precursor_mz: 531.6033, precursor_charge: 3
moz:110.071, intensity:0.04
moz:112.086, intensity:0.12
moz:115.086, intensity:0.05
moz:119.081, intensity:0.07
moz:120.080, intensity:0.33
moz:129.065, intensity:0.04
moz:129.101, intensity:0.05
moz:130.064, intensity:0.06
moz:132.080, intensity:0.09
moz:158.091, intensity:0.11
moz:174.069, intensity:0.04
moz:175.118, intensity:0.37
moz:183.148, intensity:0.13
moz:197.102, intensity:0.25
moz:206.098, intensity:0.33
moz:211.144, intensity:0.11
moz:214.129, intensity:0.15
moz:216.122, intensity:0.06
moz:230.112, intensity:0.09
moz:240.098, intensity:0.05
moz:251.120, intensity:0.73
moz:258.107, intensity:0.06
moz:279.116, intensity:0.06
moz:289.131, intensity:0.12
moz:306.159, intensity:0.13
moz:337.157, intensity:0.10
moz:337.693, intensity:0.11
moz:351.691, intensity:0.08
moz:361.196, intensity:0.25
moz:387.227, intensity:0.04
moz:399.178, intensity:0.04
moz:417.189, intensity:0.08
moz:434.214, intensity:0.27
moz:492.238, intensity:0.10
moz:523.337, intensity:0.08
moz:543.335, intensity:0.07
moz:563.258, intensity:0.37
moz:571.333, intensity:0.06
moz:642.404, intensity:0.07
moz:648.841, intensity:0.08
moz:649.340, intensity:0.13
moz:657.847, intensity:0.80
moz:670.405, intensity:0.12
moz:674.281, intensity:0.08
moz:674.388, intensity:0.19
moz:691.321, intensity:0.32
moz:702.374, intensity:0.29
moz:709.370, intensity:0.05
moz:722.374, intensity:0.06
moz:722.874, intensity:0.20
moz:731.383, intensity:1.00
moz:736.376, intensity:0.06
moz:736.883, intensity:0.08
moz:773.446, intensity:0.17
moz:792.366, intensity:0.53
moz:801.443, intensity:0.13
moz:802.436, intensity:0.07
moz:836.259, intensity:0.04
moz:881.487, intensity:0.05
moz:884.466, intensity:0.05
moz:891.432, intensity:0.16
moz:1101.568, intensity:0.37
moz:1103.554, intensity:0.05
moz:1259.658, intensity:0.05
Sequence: MFGRPIVTQEQMR 0.99
Modified residues: none
Elemental formula: C68H113N21O19S2
Calculated mass: 1591.7963 Da
Protein match: Hypoxanthine phosphoribosyltransferase (hpt, A0A0K2GBF0)
Stretches of unproven order: G3-R4, P5-I6
Assignments: imm. R-NH3 = 112.086, imm. F = 120.080, y1-NH3 = 158.091, y1 = 175.118, int(PI-CO) = 183.148, int(PI) = 211.144, int(GR) = 214.129, int(TQ) = 230.112, int(QE-H2O) = 240.098, a2 = 251.120, int(QE) = 258.107, b2 = 279.116, y2-NH3 = 289.131, y2 = 306.159, y5-H2O²⁺ = 337.157, b6²⁺ = 351.691, int(FGR) = 361.196, y3-NH3 = 417.189, y3 = 434.214, b4 = 492.238, y4 = 563.258, y11-H2O²⁺ = 648.841, y11-NH3²⁺ = 649.340, y11²⁺ = 657.847, y5 = 691.321, b6 = 702.374, y12-H2O²⁺ = 722.374, y12-NH3²⁺ = 722.874, y12²⁺ = 731.383, a7 = 773.446, y6 = 792.366, b7 = 801.443, y7 = 891.432, y9 = 1101.568

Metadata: The material is from Nitrospira moscoviensis. Experimental condition: run type: fraction series; strain: M-1; genome: NZ_CP011801.1; material: cells; medium: NOB mineral salts medium with nitrite; setting: membrane bioreactor, steady state; extract: soluble protein fraction, high pH reversed-phase fractionated; fraction: high pH fraction 7. The peptides come from proteins digested with trypsin. Spectrometer: Q Exactive.